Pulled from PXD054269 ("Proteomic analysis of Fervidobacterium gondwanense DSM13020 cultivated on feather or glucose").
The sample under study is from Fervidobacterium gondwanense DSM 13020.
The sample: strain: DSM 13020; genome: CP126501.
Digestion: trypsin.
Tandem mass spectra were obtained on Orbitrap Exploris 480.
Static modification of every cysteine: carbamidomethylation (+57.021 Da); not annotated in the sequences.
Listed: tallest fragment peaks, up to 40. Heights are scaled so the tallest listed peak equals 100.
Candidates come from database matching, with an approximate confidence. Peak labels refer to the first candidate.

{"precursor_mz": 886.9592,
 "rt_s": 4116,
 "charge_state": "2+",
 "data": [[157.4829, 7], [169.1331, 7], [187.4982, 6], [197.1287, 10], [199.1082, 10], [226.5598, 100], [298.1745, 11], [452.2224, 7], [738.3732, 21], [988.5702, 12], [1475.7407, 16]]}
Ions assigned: 738.3732 y14++; 1475.7407 y14; 988.5702 y9; 298.1745 b3; 197.1287 b2; 169.1331 a2
Top hit: VPTPDGSMSVLSVQVEK
Confidence: low, 60%
Runners-up: none close